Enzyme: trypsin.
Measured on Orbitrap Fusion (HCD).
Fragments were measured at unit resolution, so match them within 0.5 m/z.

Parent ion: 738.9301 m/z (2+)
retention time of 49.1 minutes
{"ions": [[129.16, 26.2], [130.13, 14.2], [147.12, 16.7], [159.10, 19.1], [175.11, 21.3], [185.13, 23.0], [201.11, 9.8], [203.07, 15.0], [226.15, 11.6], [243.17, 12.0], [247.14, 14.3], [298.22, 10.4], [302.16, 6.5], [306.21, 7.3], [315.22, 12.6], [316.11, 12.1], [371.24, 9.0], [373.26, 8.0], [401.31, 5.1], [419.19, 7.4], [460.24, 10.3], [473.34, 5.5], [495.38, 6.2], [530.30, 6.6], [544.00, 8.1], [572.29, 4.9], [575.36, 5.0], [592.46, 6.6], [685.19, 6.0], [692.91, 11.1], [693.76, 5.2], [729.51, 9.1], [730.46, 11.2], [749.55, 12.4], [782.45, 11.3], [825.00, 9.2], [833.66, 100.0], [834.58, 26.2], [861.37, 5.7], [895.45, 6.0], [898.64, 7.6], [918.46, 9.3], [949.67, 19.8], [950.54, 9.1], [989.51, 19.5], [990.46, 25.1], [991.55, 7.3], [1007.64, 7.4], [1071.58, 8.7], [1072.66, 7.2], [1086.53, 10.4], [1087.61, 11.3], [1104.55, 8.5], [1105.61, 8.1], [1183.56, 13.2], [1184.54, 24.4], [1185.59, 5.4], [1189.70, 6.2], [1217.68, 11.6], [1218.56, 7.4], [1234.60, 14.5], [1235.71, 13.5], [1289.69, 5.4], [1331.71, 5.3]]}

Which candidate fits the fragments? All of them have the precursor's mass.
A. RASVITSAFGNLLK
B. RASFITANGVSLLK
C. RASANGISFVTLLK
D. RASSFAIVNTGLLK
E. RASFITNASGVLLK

The peptide is RASFITANGVSLLK (B). The number of matched b and y ions is 9 for A, 11 for B, 5 for C, 6 for D and 8 for E.

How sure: almost certain, 99%
Assigned peaks:
129.16  a1 or y1-H2O
147.12  y1
243.17  y2-NH3
298.22  b3-NH3
315.22  b3
373.26  y3
401.31  y8++
460.24  y4
575.36  b5
729.51  b7-H2O
833.66  a8
861.37  b8
918.46  b9
1086.53  b11-H2O
1087.61  b11-NH3
1104.55  b11
1189.70  a12
1217.68  b12
1218.56  b12 isotope